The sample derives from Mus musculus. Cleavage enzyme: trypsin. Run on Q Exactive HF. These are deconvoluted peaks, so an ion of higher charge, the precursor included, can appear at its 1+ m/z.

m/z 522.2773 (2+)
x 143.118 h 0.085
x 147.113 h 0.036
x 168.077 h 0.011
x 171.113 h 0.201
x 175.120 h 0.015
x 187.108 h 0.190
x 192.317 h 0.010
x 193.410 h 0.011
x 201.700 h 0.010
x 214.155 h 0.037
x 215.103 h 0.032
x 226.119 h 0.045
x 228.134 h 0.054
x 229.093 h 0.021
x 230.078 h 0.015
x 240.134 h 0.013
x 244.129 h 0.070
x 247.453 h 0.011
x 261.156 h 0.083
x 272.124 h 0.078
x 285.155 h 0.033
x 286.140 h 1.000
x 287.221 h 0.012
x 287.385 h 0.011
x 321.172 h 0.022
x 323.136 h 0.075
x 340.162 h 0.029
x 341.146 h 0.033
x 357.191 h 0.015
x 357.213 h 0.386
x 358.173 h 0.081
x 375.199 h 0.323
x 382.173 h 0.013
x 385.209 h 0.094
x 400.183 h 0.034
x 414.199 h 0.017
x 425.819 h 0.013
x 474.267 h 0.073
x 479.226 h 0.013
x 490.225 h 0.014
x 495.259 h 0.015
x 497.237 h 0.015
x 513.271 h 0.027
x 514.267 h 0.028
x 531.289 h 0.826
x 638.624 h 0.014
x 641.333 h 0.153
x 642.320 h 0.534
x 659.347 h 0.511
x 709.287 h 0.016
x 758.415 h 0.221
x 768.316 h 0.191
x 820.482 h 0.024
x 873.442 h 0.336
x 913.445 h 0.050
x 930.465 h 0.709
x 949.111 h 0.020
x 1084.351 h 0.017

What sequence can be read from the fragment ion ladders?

Precursor (2+) at m/z 522.2773: neutral mass 1042.540 Da.

From the C-terminus, the y series, with water plus one proton (19.018) as its origin:
y1 147.113: +128.095 = K
y2 261.156: +114.043 = N
y3 375.199: +114.043 = N
y4 474.267: +99.068 = V
y5 531.289: +57.022 = G
y6 659.347: +128.058 = Q
y7 758.415: +99.068 = V
y8 873.442: +115.027 = D
y9 930.465: +57.023 = G
The last y ion falls 113.08 short of MH+, which corresponds to L/I

b series, reading in from the N-terminus, initial value a proton (1.007):
b2 171.113: +170.106 = perhaps A + V, or G + L/I (order unknown)
b3 286.140: +115.027 = D
b4 385.209: +99.069 = V
b5 513.271: +128.062 = Q

The matching peptide is LGDVQGVNNK; 1042.541 Da is its calculated mass. Telling L from I takes more than these masses.

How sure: confident
Fragment ions: 143.118 a2 | 147.113 y1 | 171.113 b2 | 187.108 internal DV-CO | 215.103 internal DV | 228.134 internal VQ | 229.093 internal NN | 244.129 y2-NH3 | 261.156 y2 | 272.124 internal GDV | 285.155 internal VQG | 286.140 b3 | 357.191 y3-H2O | 357.213 a4 | 358.173 y3-NH3 | 375.199 y3 | 385.209 b4 | 400.183 internal GDVQ | 474.267 y4 | 495.259 b5-H2O | 513.271 b5 | 514.267 y5-NH3 | 531.289 y5 | 642.320 y6-NH3 | 659.347 y6 | 758.415 y7 | 873.442 y8 | 913.445 y9-NH3 | 930.465 y9